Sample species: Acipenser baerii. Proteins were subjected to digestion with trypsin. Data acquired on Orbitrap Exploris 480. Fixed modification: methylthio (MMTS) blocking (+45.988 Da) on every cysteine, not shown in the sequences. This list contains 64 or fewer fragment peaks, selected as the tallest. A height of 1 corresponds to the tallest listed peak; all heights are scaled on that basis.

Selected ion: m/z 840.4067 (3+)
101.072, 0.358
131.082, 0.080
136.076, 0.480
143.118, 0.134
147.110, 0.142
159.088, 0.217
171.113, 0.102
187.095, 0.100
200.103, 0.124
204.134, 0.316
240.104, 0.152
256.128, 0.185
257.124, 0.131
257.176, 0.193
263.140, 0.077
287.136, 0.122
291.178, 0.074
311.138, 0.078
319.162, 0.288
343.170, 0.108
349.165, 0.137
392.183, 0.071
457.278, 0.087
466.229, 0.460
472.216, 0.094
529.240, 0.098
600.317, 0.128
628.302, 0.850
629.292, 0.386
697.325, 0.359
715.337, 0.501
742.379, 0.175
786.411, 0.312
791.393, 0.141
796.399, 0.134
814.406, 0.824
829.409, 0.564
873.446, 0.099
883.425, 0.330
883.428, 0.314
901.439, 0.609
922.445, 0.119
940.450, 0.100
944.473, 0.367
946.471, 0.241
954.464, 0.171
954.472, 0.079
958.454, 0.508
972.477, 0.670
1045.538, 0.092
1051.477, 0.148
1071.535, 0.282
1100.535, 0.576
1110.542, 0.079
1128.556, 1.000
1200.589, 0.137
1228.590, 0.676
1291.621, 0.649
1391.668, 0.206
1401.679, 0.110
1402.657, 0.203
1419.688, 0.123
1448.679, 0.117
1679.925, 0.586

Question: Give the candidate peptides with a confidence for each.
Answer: RADEGVSVSAQQYGLESLYFDGK - very strong

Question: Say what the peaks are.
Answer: [(147.110, "y1"), (204.134, "y2"), (319.162, "y3"), (466.229, "y4"), (629.292, "y5"), (742.379, "y6"), (829.409, "y7"), (958.454, "y8"), (1071.535, "y9"), (1128.556, "y10"), (1291.621, "y11"), (1419.688, "y12"), (343.170, "b3"), (472.216, "b4"), (529.240, "b5"), (628.302, "b6"), (715.337, "b7"), (814.406, "b8"), (901.439, "b9"), (972.477, "b10"), (1100.535, "b11"), (1228.590, "b12"), (1391.668, "b13"), (1448.679, "b14"), (940.450, "y8-H2O"), (1110.542, "y10-H2O"), (1401.679, "y12-H2O"), (1402.657, "y12-NH3"), (697.325, "b7-H2O"), (349.165, "b7-H2O++"), (796.399, "b8-H2O"), (883.428, "b9-H2O"), (954.464, "b10-H2O"), (786.411, "a8"), (873.446, "a9"), (143.118, "GL-CO internal"), (171.113, "GL internal"), (200.103, "AQ internal"), (257.124, "QQ internal"), (287.136, "SAQ internal"), (311.138, "YF internal"), (101.072, "imm. Q"), (136.076, "imm. Y")]

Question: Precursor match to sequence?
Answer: Calculated m/z: 840.4065; error: +0.3 ppm.